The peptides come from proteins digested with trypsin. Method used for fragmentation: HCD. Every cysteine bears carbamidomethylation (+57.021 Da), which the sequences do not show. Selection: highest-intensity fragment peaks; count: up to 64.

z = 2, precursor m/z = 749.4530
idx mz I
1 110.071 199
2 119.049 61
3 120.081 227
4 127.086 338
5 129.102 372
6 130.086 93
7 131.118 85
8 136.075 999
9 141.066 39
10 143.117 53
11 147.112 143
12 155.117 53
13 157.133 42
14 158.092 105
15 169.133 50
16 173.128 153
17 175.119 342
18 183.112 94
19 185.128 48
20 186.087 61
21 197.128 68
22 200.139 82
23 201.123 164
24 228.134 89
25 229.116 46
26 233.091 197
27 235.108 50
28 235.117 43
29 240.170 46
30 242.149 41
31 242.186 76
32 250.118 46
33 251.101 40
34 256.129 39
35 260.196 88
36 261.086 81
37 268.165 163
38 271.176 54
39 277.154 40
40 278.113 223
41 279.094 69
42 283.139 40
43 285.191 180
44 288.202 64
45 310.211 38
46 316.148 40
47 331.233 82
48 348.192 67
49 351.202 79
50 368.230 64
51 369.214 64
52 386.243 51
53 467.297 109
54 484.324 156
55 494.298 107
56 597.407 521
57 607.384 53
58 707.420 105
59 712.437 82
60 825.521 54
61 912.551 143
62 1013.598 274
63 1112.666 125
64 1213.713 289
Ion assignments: 175.119 y(1) +R, 288.202 y(2) +L, 484.324 y(4) +PV, 597.407 y(5) +L, 712.437 y(6) +D, 825.521 y(7) +L, 912.551 y(8) +S, 1013.598 y(9) +T, 1112.666 y(10) +V, 1213.713 y(11) +T, 285.191 b(2) +IK(+43.01), 386.243 b(3) +T, 158.092 y(1)-NH3, 271.176 y(2)-NH3, 268.165 b(2)-NH3, 368.230 b(3)-H2O, 369.214 b(3)-NH3, 467.297 b(4)-H2O, 310.211 int(LPV), 316.148 int(SLD)
Sequence: IK(+43.01)TVTSLDLPVLR (45%); or (+43.01)-IKTVTSLDLPVLR (40%)
Measured neutral mass: 1496.891 Da